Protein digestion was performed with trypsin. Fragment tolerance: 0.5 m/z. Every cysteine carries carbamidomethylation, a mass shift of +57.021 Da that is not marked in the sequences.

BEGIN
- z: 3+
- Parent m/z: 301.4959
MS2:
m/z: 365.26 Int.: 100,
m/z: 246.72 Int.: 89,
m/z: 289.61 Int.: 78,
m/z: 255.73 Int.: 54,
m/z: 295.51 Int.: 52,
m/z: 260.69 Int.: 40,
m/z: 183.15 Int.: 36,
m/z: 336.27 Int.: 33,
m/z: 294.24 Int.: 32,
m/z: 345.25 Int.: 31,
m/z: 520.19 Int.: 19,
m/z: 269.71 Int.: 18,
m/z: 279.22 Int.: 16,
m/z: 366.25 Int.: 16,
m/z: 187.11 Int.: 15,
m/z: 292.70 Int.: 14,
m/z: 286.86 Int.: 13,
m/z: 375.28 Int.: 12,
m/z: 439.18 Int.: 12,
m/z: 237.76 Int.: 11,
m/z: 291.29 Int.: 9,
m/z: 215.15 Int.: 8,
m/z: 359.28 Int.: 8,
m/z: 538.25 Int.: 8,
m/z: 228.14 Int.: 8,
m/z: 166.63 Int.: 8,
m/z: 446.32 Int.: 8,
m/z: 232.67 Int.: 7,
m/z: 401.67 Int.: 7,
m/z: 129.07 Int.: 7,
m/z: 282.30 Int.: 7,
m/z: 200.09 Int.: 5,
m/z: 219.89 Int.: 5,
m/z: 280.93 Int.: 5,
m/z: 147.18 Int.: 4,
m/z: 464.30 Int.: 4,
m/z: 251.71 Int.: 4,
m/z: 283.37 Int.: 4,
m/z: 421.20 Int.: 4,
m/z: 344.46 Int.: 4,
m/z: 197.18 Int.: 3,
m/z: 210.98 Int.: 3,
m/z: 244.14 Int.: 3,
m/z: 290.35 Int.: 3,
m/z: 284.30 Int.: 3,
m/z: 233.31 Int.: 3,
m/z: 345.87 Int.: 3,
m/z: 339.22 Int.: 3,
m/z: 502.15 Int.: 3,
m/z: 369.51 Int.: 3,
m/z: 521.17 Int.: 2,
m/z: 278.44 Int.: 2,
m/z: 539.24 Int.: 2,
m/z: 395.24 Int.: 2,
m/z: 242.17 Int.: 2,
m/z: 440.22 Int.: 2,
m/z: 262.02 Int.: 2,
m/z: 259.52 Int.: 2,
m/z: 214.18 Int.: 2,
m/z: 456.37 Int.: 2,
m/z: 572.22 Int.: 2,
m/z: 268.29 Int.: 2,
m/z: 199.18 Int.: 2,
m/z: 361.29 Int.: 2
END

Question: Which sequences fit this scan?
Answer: EHATVAFK
Conf.: 0.95

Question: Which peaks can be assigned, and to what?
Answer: [(365.26, "y3"), (295.51, "p-H2O^3"), (260.69, "b5-H2O^2"), (183.15, "y3^2"), (294.24, "y2"), (520.19, "b5-H2O"), (269.71, "b5^2"), (366.25, "y3+i"), (439.18, "b4"), (538.25, "b5"), (147.18, "y1"), (464.30, "y4"), (521.17, "b5-H2O+i"), (539.24, "b5+i"), (440.22, "b4+i")]

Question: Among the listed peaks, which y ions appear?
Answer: y1, y2, y3 and y4.

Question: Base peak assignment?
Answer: The signal at m/z 365.26 is annotated y3: the last 3 residues (AFK), charge 1+.

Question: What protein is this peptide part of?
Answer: Protein disulfide-isomerase (CGI_10019057, K1QCC9), residues 610 to 617 (not unique: other genes encoding it, 10).

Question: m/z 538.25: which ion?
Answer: The ion observed at m/z 538.25 is b5. It represents the first 5 residues (EHATV), charge 1+.